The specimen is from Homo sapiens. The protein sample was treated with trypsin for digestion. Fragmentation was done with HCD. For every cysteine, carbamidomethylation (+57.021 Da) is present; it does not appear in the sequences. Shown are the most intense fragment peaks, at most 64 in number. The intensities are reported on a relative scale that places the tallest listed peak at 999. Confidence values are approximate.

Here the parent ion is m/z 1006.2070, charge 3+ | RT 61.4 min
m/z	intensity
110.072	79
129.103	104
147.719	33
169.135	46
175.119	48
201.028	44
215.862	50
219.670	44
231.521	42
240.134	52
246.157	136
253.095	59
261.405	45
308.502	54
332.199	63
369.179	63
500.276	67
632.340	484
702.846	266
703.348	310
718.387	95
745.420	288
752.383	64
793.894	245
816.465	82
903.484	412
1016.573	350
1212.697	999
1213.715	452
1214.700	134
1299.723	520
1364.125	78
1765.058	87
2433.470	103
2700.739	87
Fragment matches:
imm. H 110.072
y1 175.119
b2-H2O 240.134
y2 246.157
int. HD 253.095
int. LFA 332.199
b3-H2O 369.179
b4 500.276
y6 632.340
b12++ 702.846
b12++ isotope 703.348
b6 718.387
y7 745.420
b13++ 752.383
b14-H2O++ 793.894
y8 816.465
y9 903.484
y10 1016.573
y12 1212.697
y13 1299.723
Top candidate: KEELFALYSAHDVTLSPVLSALGLSEAR
Estimated probability: 90%
PTMs: none | Calculated monoisotopic mass: 3015.5917 Da | Precursor mass error: +2.5 ppm | Intensity explained: 77% | Cleavages seen: 13 of 27 | Protein match: 2-phosphoxylose phosphatase 1 (PXYLP1, Q8TE99) | Precursor neutral mass: 3015.599 Da | Stretches of unproven order: K1-L4, F5-A6, L7-D12, T14-L15, P17-V18, G23-E26